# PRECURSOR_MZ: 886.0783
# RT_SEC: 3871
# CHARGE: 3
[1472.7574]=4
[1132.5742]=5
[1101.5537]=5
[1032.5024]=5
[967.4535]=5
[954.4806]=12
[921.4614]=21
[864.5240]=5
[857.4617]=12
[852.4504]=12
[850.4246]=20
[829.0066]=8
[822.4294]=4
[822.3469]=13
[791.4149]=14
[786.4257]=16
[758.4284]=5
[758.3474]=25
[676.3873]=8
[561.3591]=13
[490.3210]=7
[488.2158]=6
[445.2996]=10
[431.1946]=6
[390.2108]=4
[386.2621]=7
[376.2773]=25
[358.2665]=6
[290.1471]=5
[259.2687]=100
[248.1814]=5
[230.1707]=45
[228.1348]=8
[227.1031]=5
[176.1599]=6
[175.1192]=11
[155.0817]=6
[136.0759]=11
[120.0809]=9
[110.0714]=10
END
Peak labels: 120.08 = immonium F | 136.08 = immonium Y | 230.17 = intact tag | 358.27 = a_2 | 376.28 = y_1 | 386.26 = b_2 | 431.19 = PGFE internal | 488.22 = PGFEG internal | 490.32 = y_2 | 561.36 = y_3 | 676.39 = y_4 | 786.43 = b_6-CH4SO | 791.41 = y_5 | 822.43 = a_6 | 850.42 = b_6 | 857.46 = b_7-CH4SO | 921.46 = b_7 | 954.48 = y_6 | 1101.55 = y_7
Candidate: [TMT6plex]-GVM[Oxidation]TSEAPGFEGM[Oxidation]FYDDANK[TMT6plex] (confident)
Modifications: a TMT 6/10/11-plex tag on the N-terminus, oxidation on M3, oxidation on M13 and a TMT 6/10/11-plex tag on K20
Molecular formula: C110[13C]8H176N24[15N]2O39S2
Calculated monoisotopic mass: 2655.2239 Da
Error: -4.1 ppm
Bond coverage: 10 of 19
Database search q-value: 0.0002
From protein: Isoleucine--tRNA ligase (ileS, Q45477)
Location: 352-371
Taxon: Bacillus subtilis
Measured neutral mass: 2655.213 Da
Residues whose order the peaks leave open: G1-V2, M3-E6, P8-M13

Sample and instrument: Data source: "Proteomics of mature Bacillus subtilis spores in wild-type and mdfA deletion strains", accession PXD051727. Species: Bacillus subtilis PY79. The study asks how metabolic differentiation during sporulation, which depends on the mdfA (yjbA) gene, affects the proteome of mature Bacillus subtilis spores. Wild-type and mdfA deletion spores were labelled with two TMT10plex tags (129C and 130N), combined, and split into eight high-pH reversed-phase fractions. Experimental condition: strain: PY79; material: mature spores; extract: high pH reversed-phase peptide fraction; fraction: 2. Protease for the digest: trypsin. Tandem mass spectra were obtained on Orbitrap Fusion.